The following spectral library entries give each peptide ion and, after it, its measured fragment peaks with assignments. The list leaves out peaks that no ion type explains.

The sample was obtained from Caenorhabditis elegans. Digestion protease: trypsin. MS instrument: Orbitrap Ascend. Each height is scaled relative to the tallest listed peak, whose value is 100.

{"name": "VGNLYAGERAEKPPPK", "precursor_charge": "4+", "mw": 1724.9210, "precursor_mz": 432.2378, "peak_list": [[129.102, 25, "a2"], [130.086, 8, "y1-NH3"], [136.076, 36, "imm Y"], [147.113, 18, "y1"], [157.097, 11, "b2"], [172.071, 21, "int(GN)"], [244.166, 8, "y2"], [271.140, 14, "b3"], [285.156, 8, "int(GNL)"], [341.219, 18, "y3"], [356.229, 8, "a4"], [384.223, 6, "b4"], [438.271, 20, "y4"], [554.809, 38, "y10++"], [581.323, 8, "y11-H2O++"], [590.329, 100, "y11++"], [662.857, 8, "y12-H2O++"], [663.354, 10, "y12-H2O++ iso1"], [671.860, 82, "y12++"], [728.401, 28, "y13++"]]}
Conf.: high, 99%

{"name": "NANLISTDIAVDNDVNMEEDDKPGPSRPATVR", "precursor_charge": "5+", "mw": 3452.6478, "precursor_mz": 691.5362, "peak_list": [[158.092, 10, "a2"], [175.119, 8, "y1"], [186.087, 16, "b2"], [201.124, 7, "int(IS)"], [230.078, 7, "int(DN)"], [300.131, 11, "b3"], [304.114, 11, "int(STD)"], [345.104, 14, "int(DND)"], [413.215, 32, "b4"], [444.173, 8, "int(VDND)"], [509.271, 11, "b5-NH3"], [519.296, 30, "y10++"], [526.300, 23, "b5"], [583.344, 35, "y11++"], [595.625, 7, "y16+++"], [633.639, 21, "y17+++"], [640.856, 13, "y12++"], [666.662, 16, "y18+++"], [698.372, 10, "y13++"], [705.003, 16, "y19+++"], [743.019, 36, "y20+++"], [762.892, 16, "y14++"], [781.360, 100, "y21+++"], [812.384, 8, "b8-NH3"], [814.384, 64, "y22+++"], [818.405, 8, "y15-H2O++"], [827.412, 31, "y15++"], [829.405, 44, "b8"], [838.063, 45, "y23+++"], [892.933, 21, "y16++"], [941.439, 10, "y17-NH3++"], [942.493, 13, "b9"], [949.955, 50, "y17++"], [996.505, 8, "b10-NH3"], [999.486, 14, "y18++"], [1013.527, 18, "b10"], [1056.999, 11, "y19++"], [1114.020, 8, "y20++"], [1171.537, 14, "y21++"]]}
Conf.: high, 99%

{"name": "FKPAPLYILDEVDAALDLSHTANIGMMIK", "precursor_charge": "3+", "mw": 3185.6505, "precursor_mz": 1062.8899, "peak_list": [[120.081, 6, "imm F"], [129.102, 100, "y1-H2O"], [130.086, 7, "y1-NH3"], [141.102, 10, "int(PA-CO)"], [147.113, 11, "y1"], [169.097, 13, "int(PA)"], [183.149, 15, "int(PL-CO)"], [211.144, 16, "int(PL)"], [260.197, 10, "y2"], [276.171, 54, "b2"], [374.207, 22, "y3-NH3"], [379.234, 12, "int(PAPL)"], [391.238, 7, "y3"], [427.234, 13, "b4-NH3"], [444.261, 9, "b4"], [487.290, 12, "int(PLYI)"], [542.298, 20, "int(PAPLY)"], [579.301, 16, "y5"], [600.375, 7, "int(PLYIL)"], [655.383, 17, "int(PAPLYI)"], [806.428, 10, "y7"], [843.440, 8, "y16++"], [877.464, 14, "y8"], [950.485, 6, "y18++"], [971.169, 43, "y27+++"], [971.503, 88, "y27+++ iso1"], [978.510, 22, "y9"], [1015.009, 9, "y19++"], [1057.221, 12, "p-NH3+++"], [1115.571, 18, "y10"], [1129.061, 22, "y21++"], [1129.567, 34, "y21++ iso1"], [1185.596, 19, "y22++"], [1202.600, 28, "y11"], [1267.137, 20, "y23++"], [1315.687, 15, "y12"], [1372.208, 40, "y25++"], [1430.711, 18, "y13"], [1456.254, 83, "y27++"], [1543.794, 14, "y14"], [1614.842, 9, "y15"], [1685.865, 10, "y16"], [1800.905, 12, "y17"]]}
Conf.: high, 99%

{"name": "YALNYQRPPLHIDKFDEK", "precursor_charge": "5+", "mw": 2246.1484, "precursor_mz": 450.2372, "peak_list": [[110.071, 11, "imm H"], [120.081, 10, "imm F"], [129.102, 11, "y1-H2O"], [130.086, 6, "y1-NH3"], [136.076, 100, "imm Y"], [147.113, 6, "y1"], [157.134, 26, "int(AL-CO)"], [185.129, 3, "int(AL)"], [207.113, 32, "a2"], [228.134, 5, "int(LN)"], [235.108, 8, "b2"], [258.145, 17, "y2-H2O"], [276.155, 18, "y2"], [391.185, 2, "y3"], [448.230, 3, "int(YQR)"], [516.262, 7, "y8++"], [538.251, 3, "y4"], [541.626, 5, "y13+++"], [595.981, 16, "y14+++"], [633.995, 46, "y15+++"], [666.346, 6, "y5"], [669.856, 3, "y11++"], [671.690, 7, "y16+++"], [781.373, 9, "y6"], [803.430, 2, "y13-NH3++"], [811.935, 4, "y13++"], [893.473, 3, "y14++"], [894.459, 10, "y7"]]}
Conf.: high, 99%

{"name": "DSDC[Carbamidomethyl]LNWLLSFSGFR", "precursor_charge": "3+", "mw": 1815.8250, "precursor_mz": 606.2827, "peak_list": [[120.081, 21, "imm F"], [159.092, 19, "imm W"], [173.129, 8, "int(LS-CO)"], [175.071, 10, "a2"], [175.119, 8, "y1"], [201.124, 6, "int(LS)"], [203.066, 8, "b2"], [379.208, 13, "y3"], [466.241, 34, "y4"], [613.310, 33, "y5"], [700.341, 92, "y6"], [705.253, 9, "b6"], [795.412, 10, "y7-H2O"], [798.888, 10, "y13-H2O++"], [813.425, 100, "y7"], [874.304, 14, "b7-NH3"], [891.329, 31, "b7"], [926.512, 13, "y8"], [987.388, 5, "b8-NH3"], [1004.416, 10, "b8"]]}
Conf.: high, 99%